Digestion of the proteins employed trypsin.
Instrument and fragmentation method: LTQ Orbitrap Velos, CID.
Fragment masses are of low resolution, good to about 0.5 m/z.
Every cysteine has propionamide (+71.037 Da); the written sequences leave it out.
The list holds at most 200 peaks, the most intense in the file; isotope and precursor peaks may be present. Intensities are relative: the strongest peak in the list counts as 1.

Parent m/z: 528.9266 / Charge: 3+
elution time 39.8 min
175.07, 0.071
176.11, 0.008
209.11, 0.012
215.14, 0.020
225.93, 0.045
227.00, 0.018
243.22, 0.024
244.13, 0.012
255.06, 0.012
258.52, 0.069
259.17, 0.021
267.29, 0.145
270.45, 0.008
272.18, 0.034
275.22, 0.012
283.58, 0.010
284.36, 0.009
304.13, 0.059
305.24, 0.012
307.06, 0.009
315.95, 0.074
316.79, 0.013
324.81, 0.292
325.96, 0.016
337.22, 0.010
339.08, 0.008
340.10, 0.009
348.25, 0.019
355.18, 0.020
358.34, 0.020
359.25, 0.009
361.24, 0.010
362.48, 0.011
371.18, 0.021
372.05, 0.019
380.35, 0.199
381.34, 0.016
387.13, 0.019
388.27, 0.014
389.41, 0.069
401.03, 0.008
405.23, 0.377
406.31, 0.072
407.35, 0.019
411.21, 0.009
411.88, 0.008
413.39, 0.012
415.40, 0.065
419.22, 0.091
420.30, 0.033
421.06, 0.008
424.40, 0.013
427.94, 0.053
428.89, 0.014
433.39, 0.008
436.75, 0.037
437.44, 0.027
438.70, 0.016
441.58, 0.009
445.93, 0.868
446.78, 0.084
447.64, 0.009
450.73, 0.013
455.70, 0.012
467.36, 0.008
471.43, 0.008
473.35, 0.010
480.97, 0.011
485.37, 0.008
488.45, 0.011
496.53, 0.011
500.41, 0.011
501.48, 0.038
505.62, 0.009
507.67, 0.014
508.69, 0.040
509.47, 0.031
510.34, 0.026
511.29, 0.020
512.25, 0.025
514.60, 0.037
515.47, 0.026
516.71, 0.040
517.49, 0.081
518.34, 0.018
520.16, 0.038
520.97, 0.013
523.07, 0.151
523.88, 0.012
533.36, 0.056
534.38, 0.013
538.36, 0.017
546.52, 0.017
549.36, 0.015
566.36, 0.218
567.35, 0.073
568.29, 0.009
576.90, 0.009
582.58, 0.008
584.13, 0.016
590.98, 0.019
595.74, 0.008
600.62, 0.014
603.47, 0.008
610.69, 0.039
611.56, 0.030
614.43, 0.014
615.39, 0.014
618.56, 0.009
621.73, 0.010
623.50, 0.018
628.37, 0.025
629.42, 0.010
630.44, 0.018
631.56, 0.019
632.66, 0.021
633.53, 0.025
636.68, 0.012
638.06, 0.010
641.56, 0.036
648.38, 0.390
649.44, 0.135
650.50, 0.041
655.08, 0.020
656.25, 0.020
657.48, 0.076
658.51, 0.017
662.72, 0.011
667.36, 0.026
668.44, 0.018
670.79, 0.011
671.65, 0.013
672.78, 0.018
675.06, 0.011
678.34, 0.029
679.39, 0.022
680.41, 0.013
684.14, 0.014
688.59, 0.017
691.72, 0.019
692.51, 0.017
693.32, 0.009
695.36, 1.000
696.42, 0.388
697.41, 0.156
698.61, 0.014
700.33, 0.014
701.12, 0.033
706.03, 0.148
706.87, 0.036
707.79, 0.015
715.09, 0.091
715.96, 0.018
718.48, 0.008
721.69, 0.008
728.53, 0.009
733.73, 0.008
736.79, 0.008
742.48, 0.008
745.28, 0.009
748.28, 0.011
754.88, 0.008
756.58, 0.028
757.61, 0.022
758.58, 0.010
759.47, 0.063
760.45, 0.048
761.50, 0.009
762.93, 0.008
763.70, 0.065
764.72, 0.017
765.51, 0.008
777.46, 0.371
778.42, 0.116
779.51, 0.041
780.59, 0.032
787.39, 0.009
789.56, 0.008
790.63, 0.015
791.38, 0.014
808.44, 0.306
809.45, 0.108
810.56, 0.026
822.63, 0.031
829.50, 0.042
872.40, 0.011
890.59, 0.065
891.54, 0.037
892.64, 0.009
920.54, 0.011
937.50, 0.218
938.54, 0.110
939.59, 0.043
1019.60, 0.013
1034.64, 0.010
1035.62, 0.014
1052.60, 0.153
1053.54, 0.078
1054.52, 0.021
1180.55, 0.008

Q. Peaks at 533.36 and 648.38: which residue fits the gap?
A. They sit 115.02 apart, and that matches aspartate (D) (residue mass 115.03).

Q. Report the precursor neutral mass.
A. Neutral mass: 1583.758 Da; formula: (m/z − 1.00728) × 3.

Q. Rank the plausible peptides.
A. RDFFEIEDKTER
Confidence: confident

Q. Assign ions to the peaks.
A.
ion	m/z
y1	175.07
y2	304.13
y3	405.23
y4	533.36
y4++	267.29
y5	648.38
y5++	324.81
y6	777.46
y7	890.59
y7++	445.93
y10++	657.48
y11++	715.09
b2	272.18
b3	419.22
b4	566.36
b5	695.36
b6	808.44
b7	937.50
b8	1052.60
y6-H2O++	380.35
b5-NH3	678.34
b11++ or y11-H2O++	706.03
parent-H2O+++	523.07
y3 M+1	406.31
b3 M+1	420.30
y4 M+1	534.38
b4 M+1	567.35
y5 M+1	649.44
b5 M+1	696.42
y6 M+1	778.42
b6 M+1	809.45
y7 M+1	891.54
b7 M+1	938.54
b8 M+1	1053.54

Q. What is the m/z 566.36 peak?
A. Ion: b4. m/z: 566.36. Corresponds to the first 4 residues (RDFF), charge 1+.